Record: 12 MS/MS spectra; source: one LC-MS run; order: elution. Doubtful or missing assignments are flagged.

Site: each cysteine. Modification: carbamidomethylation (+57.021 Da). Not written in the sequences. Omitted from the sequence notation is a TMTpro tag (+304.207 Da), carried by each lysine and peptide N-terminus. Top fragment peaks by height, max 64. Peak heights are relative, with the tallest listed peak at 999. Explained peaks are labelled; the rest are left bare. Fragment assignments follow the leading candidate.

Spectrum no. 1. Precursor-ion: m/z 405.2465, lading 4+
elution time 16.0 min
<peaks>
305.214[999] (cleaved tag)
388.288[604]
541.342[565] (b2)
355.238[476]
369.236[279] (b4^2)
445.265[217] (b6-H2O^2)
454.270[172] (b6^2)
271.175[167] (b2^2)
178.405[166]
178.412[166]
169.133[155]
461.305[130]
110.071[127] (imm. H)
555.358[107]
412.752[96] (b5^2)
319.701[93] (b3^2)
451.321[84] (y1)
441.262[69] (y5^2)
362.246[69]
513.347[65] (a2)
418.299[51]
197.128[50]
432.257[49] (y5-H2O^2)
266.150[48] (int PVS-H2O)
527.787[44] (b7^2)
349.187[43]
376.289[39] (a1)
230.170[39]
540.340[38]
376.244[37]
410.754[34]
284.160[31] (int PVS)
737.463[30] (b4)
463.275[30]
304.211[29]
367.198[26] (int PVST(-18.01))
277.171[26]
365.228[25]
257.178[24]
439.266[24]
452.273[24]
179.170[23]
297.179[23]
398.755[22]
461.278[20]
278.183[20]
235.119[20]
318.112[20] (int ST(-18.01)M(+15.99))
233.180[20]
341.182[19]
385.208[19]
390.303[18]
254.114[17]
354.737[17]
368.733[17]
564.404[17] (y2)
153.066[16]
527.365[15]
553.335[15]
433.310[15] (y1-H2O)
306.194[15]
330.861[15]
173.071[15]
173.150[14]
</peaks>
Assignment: VHPVST(-18.01)M(+15.99)IK
Estimated probability: 85%
Alternative assignments: VHPVS(-18.01)TM(+15.99)IK (5%)
Mods: dehydration on T6 and oxidation on M7; Molecular formula: C61[13C]14H126N14[15N]4O18S; Neutral mass: 1616.957 Da

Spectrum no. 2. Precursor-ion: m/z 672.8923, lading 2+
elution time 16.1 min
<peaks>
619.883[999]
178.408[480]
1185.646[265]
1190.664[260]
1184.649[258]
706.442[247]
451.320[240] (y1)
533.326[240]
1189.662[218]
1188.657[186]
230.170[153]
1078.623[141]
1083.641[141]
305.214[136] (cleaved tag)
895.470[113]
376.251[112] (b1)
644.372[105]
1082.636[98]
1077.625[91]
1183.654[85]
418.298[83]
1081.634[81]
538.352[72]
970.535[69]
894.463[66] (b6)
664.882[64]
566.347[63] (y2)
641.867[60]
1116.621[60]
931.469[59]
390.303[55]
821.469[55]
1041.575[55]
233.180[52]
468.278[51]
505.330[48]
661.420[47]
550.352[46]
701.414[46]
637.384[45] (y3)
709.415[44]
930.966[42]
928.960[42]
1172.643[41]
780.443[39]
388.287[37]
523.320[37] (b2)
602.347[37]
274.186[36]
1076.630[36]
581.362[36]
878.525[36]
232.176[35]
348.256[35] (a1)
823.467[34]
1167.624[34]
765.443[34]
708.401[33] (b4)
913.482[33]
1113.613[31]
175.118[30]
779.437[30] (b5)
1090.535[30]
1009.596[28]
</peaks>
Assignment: AFNAADK
Estimated probability: 45%
Alternative assignments: none close
Neutral mass: 1343.770 Da

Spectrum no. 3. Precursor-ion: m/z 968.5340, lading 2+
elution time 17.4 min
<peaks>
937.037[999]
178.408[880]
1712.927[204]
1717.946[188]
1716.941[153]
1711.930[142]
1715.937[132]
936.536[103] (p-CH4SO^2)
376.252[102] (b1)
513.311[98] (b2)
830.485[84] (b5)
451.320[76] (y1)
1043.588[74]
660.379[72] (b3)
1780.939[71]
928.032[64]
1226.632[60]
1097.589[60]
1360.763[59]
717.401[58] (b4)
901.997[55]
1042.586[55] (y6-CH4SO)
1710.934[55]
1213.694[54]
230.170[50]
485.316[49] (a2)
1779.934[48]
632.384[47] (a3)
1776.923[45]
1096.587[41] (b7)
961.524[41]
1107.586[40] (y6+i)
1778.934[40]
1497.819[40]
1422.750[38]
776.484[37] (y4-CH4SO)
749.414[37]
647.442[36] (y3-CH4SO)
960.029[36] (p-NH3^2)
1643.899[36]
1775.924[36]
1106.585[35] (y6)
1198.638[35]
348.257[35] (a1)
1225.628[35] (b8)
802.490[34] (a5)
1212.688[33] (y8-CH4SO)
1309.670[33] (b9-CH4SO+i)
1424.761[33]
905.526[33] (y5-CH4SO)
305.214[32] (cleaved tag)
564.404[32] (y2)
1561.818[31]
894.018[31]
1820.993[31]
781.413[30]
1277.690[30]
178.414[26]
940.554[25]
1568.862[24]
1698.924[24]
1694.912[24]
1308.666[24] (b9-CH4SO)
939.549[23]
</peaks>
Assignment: AHFGIHEEM(+15.99)LK
Estimated probability: 95%
Alternative assignments: none close
Mods: oxidation on M9; Molecular formula: C75[13C]14H140N18[15N]4O23S; Neutral mass: 1935.053 Da

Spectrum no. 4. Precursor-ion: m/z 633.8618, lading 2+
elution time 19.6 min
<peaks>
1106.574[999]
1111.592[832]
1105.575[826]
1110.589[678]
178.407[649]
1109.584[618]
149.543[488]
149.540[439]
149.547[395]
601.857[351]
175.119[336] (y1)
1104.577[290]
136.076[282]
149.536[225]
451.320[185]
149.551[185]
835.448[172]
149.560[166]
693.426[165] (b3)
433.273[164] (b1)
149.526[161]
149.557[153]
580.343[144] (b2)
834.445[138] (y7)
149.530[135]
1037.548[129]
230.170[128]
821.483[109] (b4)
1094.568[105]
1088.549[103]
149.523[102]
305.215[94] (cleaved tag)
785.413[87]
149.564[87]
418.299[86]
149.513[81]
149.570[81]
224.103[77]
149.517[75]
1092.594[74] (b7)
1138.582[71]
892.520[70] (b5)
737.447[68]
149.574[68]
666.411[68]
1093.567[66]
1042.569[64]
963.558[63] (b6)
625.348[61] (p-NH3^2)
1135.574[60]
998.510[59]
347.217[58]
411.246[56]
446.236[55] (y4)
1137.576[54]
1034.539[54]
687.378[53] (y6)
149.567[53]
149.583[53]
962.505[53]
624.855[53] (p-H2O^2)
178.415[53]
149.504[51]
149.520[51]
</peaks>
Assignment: QFLQAAER
Estimated probability: 90%
Alternative assignments: none close
Mods: only the fixed ones; Molecular formula: C50[13C]7H92N14[15N]2O16; Neutral mass: 1265.709 Da

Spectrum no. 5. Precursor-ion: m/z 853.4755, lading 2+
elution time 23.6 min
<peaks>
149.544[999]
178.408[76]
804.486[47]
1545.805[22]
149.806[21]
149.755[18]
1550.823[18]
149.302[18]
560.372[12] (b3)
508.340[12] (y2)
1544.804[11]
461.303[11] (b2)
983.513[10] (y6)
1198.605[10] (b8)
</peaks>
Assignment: GVVYSCVEGK
Estimated probability: 90%
Alternative assignments: none close
Mods: only the fixed ones; Molecular formula: C63[13C]14H126N14[15N]4O22S; Neutral mass: 1704.936 Da

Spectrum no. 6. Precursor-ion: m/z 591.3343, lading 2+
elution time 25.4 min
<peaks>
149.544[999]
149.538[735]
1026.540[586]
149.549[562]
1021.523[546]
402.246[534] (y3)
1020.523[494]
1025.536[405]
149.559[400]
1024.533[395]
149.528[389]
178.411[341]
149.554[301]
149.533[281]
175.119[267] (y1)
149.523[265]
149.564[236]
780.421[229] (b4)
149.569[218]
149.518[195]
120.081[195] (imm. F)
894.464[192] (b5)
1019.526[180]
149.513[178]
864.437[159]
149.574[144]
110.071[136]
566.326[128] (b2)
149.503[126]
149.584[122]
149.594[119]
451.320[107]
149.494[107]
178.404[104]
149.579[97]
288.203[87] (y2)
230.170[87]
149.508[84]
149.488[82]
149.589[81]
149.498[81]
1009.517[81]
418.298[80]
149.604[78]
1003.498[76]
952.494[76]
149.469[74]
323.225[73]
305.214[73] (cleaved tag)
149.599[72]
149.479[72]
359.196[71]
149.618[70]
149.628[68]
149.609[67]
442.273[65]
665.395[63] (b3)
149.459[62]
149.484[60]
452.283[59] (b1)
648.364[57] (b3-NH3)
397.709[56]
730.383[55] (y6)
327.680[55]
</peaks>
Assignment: FNVDNIR
Estimated probability: 80%
Alternative assignments: none close
Neutral mass: 1180.654 Da

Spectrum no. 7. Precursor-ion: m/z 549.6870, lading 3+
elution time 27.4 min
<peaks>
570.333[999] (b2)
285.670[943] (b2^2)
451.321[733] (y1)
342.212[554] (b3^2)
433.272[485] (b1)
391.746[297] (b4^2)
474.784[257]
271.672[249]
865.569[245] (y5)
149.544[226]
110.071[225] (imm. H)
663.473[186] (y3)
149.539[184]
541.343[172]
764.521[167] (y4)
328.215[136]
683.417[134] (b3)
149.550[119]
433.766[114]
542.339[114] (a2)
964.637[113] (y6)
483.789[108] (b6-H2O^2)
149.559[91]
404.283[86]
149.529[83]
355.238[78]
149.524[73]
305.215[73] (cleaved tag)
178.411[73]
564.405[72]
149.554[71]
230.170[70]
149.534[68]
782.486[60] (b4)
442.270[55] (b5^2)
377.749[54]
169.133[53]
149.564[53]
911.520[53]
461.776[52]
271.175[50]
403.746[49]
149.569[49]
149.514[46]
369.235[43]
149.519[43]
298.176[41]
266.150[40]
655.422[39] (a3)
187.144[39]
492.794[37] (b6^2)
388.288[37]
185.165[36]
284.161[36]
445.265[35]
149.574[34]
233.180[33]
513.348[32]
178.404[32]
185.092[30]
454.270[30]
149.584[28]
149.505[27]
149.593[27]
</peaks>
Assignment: QHIVTTLVK
Estimated probability: 98%
Alternative assignments: none close
Mods: only the fixed ones; Molecular formula: C63[13C]14H133N15[15N]4O19; Neutral mass: 1646.039 Da

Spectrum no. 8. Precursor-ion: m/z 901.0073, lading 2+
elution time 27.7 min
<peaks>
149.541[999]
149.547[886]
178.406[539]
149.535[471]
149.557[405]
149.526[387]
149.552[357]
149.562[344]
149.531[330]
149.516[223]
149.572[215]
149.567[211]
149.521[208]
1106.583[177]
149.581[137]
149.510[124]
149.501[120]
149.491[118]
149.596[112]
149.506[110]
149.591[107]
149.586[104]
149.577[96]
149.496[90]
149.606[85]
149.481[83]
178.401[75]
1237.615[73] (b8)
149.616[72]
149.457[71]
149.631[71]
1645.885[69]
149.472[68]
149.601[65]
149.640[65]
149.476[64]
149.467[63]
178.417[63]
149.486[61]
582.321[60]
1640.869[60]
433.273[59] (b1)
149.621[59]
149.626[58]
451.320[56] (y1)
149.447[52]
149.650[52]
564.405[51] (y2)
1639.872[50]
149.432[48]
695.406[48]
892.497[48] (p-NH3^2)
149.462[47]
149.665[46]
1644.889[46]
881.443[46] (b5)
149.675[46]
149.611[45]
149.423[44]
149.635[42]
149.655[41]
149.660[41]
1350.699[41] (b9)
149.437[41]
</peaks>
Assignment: QYNGNLQDLK
Estimated probability: 35%
Alternative assignments: none close
Neutral mass: 1800.000 Da

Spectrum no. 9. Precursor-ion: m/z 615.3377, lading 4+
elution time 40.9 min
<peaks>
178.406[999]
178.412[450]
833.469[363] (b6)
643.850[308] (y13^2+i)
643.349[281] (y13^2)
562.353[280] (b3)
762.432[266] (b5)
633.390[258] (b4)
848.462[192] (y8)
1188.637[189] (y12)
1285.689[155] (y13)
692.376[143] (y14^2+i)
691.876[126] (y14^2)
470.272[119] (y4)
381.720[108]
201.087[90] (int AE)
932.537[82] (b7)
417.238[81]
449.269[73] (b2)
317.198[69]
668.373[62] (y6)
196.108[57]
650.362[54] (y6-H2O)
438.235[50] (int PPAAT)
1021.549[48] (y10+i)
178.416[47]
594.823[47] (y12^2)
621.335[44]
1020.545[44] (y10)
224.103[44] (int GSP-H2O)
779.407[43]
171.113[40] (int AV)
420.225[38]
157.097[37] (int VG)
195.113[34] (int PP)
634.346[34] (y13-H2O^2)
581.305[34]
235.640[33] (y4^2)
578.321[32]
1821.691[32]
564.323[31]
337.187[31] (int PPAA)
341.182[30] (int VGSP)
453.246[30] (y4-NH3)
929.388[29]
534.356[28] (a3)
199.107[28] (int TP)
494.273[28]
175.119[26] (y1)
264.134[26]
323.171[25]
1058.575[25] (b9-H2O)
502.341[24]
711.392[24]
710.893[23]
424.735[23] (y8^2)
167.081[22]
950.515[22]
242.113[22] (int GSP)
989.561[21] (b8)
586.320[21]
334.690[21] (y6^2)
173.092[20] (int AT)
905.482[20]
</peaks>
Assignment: GSLAEAVGSPPPAATPT(-18.01)PTPPTR
Estimated probability: 85%
Alternative assignments: none close
Mods: dehydration on T17; Molecular formula: C103[13C]7H177N27[15N]2O34; Neutral mass: 2457.322 Da

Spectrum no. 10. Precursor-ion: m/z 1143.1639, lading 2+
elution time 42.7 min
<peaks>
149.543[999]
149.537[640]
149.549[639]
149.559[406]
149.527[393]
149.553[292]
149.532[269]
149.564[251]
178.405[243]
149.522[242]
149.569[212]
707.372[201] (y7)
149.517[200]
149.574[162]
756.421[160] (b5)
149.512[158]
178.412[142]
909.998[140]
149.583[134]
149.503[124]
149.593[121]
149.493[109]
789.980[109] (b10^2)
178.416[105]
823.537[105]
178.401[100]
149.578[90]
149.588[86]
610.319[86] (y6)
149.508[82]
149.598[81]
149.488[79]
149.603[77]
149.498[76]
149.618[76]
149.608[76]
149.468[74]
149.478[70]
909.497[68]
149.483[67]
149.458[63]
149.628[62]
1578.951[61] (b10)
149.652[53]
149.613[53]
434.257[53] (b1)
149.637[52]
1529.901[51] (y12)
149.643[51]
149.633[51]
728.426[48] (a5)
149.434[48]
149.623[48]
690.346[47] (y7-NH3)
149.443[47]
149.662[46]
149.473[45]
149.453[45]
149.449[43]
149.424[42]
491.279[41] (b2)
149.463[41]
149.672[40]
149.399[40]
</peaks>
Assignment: EGPPAPPPVKPPPSPVN
Estimated probability: 70%
Alternative assignments: none close
Neutral mass: 2284.313 Da

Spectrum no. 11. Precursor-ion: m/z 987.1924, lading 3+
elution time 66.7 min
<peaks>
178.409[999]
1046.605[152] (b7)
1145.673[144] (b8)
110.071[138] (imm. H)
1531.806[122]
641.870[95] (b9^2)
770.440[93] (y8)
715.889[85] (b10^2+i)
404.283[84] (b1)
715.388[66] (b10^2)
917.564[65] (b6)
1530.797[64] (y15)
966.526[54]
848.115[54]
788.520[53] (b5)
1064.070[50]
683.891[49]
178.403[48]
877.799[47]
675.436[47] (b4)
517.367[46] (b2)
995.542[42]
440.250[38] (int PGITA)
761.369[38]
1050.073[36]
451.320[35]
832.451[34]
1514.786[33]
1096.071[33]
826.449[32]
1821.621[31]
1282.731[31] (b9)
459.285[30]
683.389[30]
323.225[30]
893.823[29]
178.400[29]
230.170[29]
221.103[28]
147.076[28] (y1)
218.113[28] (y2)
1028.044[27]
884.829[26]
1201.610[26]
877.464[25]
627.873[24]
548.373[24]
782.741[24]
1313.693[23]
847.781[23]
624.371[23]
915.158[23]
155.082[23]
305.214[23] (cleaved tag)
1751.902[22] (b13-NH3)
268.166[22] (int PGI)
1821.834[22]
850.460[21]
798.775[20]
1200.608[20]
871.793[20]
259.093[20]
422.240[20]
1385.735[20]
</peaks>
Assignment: VIGTLEEVHM(+15.99)PQNGINHPGITALAQ
Estimated probability: 99%
Alternative assignments: none close
Mods: oxidation on M10; Molecular formula: C123[13C]7H212N34[15N]2O40S; Neutral mass: 2958.555 Da

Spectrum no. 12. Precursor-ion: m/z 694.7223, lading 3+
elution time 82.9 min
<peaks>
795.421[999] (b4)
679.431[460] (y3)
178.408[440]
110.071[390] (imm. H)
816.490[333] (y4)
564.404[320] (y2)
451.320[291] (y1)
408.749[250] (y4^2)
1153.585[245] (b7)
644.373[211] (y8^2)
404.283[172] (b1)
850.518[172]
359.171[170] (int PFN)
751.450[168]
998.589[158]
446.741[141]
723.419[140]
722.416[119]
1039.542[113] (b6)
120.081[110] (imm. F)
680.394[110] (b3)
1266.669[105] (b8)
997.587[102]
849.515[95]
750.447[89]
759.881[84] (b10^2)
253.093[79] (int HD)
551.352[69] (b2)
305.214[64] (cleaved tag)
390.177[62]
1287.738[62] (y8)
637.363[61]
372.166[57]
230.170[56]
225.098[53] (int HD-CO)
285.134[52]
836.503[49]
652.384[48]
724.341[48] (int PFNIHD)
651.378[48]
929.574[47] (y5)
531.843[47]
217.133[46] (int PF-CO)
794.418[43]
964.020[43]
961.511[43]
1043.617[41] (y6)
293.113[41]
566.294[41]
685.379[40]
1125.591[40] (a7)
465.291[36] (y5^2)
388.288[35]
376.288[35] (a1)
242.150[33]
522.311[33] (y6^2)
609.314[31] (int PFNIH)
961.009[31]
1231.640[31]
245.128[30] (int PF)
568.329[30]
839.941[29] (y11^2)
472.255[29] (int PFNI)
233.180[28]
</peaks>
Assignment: VFEDPFNIHDLK
Estimated probability: 99%
Alternative assignments: none close
Mods: only the fixed ones; Molecular formula: C85[13C]14H150N18[15N]4O26; Neutral mass: 2081.145 Da

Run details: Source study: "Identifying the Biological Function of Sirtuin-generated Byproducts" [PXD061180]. The sample originates from Homo sapiens. Sample conditions: strain: HCT116; material: cell lysate; extract: soluble fraction after 48-58 °C heat gradient; multiplexed treatments: water control, O-acetyl-ADP-ribose, ADP-ribose, nicotinamide, NAD, AMP (1 mM each). The enzyme used for digestion was trypsin. Precursors were fragmented using HCD; instrument: Orbitrap Fusion Lumos.